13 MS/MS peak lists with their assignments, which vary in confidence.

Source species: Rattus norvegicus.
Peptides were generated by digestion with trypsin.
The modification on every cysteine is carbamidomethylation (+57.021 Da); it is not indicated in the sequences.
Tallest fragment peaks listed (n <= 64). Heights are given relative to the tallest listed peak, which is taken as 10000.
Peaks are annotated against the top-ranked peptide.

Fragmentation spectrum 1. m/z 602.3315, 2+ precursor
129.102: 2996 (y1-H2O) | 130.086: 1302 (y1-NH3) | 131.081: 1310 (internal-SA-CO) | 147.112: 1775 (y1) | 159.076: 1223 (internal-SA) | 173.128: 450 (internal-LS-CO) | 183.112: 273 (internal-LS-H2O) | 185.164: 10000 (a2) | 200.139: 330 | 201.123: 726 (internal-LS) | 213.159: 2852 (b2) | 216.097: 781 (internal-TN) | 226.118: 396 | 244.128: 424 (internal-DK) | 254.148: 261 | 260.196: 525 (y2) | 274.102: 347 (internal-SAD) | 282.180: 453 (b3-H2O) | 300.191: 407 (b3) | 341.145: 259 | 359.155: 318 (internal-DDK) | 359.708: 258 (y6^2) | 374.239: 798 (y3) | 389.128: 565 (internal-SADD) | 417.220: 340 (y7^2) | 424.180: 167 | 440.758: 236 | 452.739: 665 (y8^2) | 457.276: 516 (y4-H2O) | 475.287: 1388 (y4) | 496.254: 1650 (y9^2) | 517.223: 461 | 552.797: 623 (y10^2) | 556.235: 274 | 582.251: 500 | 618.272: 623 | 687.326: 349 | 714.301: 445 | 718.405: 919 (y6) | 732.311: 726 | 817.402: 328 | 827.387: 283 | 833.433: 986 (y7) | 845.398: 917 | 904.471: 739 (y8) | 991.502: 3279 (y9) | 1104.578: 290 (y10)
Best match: VLSADDKTNIK
Estimated confidence: 0.99

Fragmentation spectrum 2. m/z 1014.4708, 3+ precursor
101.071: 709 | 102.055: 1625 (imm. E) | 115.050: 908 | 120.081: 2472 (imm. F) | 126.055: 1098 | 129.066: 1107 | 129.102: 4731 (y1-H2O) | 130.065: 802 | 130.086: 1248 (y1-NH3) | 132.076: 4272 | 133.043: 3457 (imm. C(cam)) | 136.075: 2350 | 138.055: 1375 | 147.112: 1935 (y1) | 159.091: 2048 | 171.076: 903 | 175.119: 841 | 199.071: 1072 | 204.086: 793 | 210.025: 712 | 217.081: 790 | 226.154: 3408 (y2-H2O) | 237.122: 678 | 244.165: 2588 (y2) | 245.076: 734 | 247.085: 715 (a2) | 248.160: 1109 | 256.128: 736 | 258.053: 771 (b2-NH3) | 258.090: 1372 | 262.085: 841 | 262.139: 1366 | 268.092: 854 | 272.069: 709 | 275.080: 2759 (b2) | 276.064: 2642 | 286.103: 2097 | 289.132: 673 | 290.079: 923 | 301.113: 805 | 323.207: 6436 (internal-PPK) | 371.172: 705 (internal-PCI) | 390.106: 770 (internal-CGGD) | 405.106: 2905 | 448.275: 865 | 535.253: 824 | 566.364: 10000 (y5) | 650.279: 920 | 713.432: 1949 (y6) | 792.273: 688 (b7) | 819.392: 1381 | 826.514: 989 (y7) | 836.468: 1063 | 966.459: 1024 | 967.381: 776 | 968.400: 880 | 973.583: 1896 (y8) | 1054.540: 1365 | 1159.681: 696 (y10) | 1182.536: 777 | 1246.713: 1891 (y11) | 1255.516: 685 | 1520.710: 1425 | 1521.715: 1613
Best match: NCGGDCKPCICTGSEVSSVFIFPPKPK
Estimated confidence: 0.90

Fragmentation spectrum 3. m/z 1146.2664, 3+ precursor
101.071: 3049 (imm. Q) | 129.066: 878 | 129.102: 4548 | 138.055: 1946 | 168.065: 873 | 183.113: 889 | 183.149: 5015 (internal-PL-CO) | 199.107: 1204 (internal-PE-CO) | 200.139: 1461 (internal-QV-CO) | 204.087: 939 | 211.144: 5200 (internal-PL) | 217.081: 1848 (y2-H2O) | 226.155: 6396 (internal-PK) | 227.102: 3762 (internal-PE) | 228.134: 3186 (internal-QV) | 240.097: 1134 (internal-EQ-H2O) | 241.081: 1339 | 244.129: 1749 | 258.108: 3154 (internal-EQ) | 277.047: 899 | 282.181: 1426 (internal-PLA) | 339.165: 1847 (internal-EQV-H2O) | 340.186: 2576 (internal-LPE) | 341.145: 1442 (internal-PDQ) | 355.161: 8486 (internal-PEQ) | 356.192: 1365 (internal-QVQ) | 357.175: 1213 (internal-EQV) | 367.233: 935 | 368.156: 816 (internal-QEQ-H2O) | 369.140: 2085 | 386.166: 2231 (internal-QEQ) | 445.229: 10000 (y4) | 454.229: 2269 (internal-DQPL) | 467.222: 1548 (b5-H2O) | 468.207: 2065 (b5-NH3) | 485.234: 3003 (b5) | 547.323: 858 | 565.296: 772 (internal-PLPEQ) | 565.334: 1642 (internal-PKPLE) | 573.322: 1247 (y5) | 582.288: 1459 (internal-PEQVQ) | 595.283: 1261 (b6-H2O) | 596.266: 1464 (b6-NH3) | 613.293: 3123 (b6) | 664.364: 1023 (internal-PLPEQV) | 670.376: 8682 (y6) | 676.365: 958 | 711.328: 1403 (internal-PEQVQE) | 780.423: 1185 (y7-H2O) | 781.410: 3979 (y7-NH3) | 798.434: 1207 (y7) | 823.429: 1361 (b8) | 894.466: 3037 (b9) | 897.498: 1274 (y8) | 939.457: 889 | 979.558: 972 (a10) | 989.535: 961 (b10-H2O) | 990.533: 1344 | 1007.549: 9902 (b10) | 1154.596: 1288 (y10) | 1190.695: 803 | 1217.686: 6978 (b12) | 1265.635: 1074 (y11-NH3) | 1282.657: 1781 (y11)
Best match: KGSPDQPLALPLPEQVQEQVQEQVQPKPLES
Estimated confidence: 0.90

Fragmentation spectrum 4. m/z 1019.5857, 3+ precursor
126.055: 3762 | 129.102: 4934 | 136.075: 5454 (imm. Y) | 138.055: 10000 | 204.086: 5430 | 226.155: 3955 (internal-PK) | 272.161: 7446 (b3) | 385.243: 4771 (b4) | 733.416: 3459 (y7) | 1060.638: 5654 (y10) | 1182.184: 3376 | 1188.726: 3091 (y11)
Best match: SAILYFPKLSISGTYNLKTLLSSLGITR
Estimated confidence: 0.60
Also possible: another sequence or form 0.40

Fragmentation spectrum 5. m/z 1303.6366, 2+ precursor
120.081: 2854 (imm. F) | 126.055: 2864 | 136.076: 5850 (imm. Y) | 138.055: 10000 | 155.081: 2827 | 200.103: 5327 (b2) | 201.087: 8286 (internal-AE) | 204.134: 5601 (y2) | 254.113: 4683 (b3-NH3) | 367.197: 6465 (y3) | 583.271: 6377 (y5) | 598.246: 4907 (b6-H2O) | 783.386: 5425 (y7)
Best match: QAAETDVQTLFSQYLQSLTDYGK
Estimated confidence: 0.60
Also possible: another sequence or form 0.40

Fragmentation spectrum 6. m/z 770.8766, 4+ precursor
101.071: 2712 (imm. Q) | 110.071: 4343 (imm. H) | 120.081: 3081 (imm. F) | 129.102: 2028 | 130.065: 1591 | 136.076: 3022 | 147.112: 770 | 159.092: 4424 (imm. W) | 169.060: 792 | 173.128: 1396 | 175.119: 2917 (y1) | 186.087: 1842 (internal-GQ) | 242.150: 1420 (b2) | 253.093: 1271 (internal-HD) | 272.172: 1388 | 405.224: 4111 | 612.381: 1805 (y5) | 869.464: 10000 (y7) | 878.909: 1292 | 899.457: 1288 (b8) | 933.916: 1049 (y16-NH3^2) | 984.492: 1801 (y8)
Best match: LQETAGWLLGQQLDDGSFHDPCPVIQR
Estimated confidence: 0.60
Also possible: another sequence or form 0.40

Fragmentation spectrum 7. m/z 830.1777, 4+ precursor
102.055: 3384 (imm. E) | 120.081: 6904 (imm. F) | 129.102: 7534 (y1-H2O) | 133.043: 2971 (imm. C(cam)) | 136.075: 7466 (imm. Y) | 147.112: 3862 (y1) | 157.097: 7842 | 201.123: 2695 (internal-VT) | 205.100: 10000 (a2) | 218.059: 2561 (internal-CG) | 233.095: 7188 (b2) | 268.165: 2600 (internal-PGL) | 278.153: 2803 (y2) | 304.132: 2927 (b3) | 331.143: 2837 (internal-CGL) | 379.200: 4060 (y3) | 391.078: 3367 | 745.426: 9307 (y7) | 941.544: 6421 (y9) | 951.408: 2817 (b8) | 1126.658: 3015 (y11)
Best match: TMAFLEEELVVTACGLYTYGKPVPGLVTMK
Estimated confidence: 0.90

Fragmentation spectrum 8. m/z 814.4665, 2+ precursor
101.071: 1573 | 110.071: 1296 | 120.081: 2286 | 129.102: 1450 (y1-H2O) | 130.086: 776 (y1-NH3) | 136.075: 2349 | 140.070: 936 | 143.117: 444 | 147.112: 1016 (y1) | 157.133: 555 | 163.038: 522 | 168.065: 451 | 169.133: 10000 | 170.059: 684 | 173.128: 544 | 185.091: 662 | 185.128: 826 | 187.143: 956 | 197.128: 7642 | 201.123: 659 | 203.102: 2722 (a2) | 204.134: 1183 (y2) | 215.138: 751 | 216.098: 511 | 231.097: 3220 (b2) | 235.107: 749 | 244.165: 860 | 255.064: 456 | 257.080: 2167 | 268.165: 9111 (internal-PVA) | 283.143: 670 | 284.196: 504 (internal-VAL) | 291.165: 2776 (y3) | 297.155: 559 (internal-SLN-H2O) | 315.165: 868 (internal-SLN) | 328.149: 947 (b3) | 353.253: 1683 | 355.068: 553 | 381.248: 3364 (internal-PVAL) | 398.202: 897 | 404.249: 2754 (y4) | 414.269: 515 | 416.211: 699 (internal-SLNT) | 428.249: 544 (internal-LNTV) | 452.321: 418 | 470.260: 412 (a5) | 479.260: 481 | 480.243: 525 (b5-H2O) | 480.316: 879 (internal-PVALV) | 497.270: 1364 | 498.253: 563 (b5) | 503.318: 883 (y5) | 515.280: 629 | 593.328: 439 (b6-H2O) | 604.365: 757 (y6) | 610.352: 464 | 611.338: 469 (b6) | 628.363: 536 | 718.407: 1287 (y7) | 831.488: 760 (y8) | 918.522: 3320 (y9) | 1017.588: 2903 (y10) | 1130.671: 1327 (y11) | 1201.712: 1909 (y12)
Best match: TEPVALVSLNTVLSGK
Estimated confidence: 0.99

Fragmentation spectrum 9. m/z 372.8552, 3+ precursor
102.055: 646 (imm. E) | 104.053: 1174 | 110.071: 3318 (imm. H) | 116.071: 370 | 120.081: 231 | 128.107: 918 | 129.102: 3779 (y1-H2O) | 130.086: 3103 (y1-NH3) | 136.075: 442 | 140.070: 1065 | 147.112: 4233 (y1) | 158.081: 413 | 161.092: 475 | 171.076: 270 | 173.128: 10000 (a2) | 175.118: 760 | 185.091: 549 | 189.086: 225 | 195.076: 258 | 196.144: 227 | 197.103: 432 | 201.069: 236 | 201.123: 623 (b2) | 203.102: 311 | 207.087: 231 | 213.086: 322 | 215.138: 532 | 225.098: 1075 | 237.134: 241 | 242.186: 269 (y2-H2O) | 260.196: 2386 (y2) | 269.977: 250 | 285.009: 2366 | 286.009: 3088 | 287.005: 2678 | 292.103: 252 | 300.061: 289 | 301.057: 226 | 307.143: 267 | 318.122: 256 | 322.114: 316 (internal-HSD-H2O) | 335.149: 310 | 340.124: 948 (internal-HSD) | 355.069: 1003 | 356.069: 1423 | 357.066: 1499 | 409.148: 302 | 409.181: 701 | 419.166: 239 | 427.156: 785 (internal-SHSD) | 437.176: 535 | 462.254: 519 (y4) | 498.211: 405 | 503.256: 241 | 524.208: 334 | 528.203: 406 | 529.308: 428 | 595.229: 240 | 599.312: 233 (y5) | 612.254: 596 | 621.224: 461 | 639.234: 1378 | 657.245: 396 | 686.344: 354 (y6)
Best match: SLETSHSDIK
Estimated confidence: 0.99

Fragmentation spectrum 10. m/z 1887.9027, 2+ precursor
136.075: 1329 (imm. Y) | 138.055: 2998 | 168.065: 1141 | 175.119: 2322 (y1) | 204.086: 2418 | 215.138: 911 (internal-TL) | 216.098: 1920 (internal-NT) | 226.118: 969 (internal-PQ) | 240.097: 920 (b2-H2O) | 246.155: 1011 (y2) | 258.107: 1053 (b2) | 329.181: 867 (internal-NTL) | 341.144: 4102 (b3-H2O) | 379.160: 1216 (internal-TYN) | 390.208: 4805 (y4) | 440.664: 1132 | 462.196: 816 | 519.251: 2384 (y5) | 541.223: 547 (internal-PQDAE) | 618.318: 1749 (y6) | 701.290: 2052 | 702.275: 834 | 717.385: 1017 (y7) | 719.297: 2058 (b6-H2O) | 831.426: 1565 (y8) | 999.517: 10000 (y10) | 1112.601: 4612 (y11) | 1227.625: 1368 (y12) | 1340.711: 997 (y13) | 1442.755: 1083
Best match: EQTYNTLLCPQDAELQENWTLDLPANVVEGSAR
Estimated confidence: 0.90

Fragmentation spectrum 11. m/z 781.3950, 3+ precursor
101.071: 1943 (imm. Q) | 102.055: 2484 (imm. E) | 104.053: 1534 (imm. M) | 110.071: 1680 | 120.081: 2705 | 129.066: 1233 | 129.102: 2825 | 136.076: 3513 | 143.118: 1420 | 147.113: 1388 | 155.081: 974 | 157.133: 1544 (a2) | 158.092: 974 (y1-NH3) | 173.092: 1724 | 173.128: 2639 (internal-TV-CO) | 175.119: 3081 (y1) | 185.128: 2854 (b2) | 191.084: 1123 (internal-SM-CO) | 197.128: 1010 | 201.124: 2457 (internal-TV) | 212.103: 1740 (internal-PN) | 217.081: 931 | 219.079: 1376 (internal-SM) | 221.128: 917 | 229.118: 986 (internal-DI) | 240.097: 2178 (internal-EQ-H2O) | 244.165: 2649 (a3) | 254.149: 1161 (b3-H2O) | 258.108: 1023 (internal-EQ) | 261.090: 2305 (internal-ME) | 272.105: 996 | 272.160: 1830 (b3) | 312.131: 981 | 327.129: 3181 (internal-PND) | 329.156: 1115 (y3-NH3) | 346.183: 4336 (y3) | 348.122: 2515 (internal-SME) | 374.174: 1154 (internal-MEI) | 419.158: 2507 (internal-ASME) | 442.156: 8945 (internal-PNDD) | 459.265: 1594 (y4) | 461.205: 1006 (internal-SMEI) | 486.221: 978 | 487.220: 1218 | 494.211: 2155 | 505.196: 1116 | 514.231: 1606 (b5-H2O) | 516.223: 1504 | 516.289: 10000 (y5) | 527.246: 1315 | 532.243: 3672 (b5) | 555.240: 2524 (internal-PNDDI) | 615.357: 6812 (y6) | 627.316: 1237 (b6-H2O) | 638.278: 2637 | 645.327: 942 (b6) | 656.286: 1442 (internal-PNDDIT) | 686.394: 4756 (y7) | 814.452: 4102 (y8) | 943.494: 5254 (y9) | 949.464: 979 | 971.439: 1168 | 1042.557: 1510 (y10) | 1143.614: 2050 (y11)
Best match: IASMEIPNDDITVEQAVGIGNR
Estimated confidence: 0.99

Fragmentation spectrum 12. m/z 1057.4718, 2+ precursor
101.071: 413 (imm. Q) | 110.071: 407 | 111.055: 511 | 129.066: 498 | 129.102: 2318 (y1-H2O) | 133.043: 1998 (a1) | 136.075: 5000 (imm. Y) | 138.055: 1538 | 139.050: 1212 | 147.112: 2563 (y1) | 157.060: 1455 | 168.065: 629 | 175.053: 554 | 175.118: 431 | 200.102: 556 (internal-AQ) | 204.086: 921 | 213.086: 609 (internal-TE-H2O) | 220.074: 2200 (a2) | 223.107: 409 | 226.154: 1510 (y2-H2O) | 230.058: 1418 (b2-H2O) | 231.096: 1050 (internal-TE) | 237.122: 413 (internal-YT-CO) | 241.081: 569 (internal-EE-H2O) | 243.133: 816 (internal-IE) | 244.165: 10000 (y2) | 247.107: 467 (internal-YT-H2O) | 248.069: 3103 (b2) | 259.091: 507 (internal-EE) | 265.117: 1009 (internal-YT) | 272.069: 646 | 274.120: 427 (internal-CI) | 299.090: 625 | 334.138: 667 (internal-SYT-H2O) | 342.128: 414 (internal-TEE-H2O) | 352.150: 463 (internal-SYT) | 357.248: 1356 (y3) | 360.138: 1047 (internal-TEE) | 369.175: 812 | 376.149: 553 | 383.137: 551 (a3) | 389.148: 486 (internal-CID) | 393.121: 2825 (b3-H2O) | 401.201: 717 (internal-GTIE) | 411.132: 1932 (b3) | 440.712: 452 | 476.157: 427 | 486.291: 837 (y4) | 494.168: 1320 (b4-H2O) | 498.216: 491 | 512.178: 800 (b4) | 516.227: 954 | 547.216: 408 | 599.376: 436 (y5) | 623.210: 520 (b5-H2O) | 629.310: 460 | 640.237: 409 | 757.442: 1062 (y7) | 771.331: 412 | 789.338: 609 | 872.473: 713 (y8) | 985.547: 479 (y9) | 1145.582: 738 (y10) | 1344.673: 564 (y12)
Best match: CSYTEEAQCIDGTIEIPK
Estimated confidence: 0.99

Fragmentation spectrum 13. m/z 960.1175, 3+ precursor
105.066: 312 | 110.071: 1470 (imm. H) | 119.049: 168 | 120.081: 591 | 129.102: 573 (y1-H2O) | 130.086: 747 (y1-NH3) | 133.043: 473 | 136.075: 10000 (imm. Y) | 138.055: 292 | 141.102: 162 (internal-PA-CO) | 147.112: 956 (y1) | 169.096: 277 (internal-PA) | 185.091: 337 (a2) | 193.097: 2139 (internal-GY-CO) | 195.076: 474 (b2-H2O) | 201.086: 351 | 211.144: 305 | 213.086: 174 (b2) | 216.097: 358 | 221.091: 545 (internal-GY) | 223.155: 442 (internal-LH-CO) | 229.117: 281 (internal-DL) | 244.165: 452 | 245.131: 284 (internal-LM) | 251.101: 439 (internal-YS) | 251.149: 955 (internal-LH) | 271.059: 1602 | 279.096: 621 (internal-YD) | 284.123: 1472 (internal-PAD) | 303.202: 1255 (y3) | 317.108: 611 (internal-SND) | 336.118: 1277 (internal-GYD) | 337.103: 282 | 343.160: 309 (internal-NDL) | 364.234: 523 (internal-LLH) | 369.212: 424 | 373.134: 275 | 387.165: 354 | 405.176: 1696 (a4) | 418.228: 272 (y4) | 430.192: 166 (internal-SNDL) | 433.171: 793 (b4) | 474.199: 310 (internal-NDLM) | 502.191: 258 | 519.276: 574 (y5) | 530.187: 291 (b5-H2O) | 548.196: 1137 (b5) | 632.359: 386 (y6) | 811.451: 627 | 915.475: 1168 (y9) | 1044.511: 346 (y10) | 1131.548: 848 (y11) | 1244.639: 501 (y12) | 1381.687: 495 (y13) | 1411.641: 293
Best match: (pyro)-QTGYDYSNDLMLLHLSEPADITDGVK
Estimated confidence: 0.99